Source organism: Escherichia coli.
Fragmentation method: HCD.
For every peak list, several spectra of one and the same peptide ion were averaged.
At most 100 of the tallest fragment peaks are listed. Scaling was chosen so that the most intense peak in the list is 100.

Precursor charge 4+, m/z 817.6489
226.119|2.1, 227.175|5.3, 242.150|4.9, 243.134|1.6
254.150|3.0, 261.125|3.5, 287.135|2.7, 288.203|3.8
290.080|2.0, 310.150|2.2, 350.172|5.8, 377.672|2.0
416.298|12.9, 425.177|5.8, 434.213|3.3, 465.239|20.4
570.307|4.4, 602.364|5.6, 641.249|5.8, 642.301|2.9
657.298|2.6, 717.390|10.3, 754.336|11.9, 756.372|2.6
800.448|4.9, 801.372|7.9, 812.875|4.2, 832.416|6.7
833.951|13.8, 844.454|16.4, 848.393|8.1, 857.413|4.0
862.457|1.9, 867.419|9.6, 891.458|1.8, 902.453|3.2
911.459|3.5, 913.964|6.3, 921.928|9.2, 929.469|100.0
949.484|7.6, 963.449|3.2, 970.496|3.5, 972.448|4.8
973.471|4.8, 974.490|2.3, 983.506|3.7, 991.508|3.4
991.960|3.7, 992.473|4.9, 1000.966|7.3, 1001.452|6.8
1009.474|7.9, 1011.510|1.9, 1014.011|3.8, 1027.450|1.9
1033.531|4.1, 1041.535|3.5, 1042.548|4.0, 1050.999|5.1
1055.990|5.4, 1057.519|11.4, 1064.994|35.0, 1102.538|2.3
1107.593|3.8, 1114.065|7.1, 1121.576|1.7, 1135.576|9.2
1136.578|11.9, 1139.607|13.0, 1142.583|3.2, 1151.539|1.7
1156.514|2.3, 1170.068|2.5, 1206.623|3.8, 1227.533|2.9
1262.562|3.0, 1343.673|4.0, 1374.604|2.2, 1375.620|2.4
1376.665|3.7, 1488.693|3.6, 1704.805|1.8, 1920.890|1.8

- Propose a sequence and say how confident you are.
  1) HATN[Deamidated]SELLC[Carbamidomethyl]EAFLHAFTGQPLPDDADLRK (confidence 99%)

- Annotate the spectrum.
  226.119 = int QP, 227.175 = int LL, 243.134 = int EL, 287.135 = int TGQ, 290.080 = int C[Carbamidomethyl]E, 310.150 = b3, 377.672 = b7^2, 416.298 = y3, 425.177 = b4, 434.213 = b8^2, 465.239 = y8^2, 570.307 = y10^2, 602.364 = y5, 641.249 = b6, 717.390 = y6, 754.336 = b7, 812.875 = b14^2, 832.416 = y7, 848.393 = b15^2, 867.419 = b8, 911.459 = y8-H2O, 921.928 = b16^2, 929.469 = y8, 963.449 = b17-H2O^2, 972.448 = b17^2, 991.960 = b18-H2O^2, 992.473 = b18-H2O^2 iso1, 1000.966 = b18^2, 1001.452 = b18^2 iso1, 1027.450 = b9, 1042.548 = y9, 1055.990 = b19-H2O^2, 1064.994 = b19^2, 1139.607 = y10, 1170.068 = b21^2, 1227.533 = b11, 1374.604 = b12, 1375.620 = b12 iso1

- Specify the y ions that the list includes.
  y3, y5, y6, y7, y8, y9 and y10.

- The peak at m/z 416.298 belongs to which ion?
  The signal at m/z 416.298 is annotated y3: the last 3 residues (LRK), charge 1+.